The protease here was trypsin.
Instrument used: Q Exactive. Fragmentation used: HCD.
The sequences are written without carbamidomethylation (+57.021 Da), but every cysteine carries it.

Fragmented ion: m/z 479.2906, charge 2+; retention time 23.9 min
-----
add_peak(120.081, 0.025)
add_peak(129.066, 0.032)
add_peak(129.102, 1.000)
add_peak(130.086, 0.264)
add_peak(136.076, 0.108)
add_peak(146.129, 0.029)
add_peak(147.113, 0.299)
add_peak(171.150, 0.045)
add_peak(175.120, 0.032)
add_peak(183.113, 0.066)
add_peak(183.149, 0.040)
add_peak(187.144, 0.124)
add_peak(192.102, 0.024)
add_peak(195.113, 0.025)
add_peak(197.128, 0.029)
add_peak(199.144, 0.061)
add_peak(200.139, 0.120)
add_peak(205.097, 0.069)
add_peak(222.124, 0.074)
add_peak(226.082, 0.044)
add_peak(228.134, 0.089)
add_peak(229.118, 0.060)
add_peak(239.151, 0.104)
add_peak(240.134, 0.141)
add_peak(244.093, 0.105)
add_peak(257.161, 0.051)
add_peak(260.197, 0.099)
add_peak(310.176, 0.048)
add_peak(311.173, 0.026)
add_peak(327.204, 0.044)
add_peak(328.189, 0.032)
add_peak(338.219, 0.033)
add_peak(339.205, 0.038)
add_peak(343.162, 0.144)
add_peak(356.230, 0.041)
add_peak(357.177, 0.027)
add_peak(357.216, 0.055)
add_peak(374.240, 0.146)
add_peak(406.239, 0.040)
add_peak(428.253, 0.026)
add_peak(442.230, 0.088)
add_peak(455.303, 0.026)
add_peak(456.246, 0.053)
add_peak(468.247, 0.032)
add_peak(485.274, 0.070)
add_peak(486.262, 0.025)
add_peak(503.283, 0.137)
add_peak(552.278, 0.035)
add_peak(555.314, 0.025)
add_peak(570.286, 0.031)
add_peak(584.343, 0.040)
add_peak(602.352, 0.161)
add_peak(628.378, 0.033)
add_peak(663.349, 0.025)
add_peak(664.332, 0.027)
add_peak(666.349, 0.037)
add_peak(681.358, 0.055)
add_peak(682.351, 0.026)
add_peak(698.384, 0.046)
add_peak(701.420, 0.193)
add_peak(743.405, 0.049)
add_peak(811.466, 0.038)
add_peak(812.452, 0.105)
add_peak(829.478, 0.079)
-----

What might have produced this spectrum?
KQVVENIK
Conf.: 99%

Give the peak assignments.
129.102 is y1-H2O; 130.086 is y1-NH3; 147.113 is y1; 171.150 is int. VV-CO; 199.144 is int. VV; 200.139 is int. QV-CO; 226.082 is int. EN-H2O; 228.134 is int. QV; 229.118 is int. VE; 239.151 is b2-H2O; 240.134 is b2-NH3; 244.093 is int. EN; 257.161 is b2; 260.197 is y2; 310.176 is int. VVE-H2O; 327.204 is int. QVV; 328.189 is int. VVE; 338.219 is b3-H2O; 339.205 is b3-NH3; 343.162 is int. VEN; 356.230 is b3; 357.177 is int. ENI; 357.216 is y3-NH3; 374.240 is y3; 406.239 is b7++; 442.230 is int. VVEN; 455.303 is b4; 456.246 is int. QVVE; 485.274 is y4-H2O; 503.283 is y4; 584.343 is b5; 602.352 is y5; 681.358 is b6-NH3; 698.384 is b6; 701.420 is y6; 811.466 is b7; 812.452 is y7-NH3; 829.478 is y7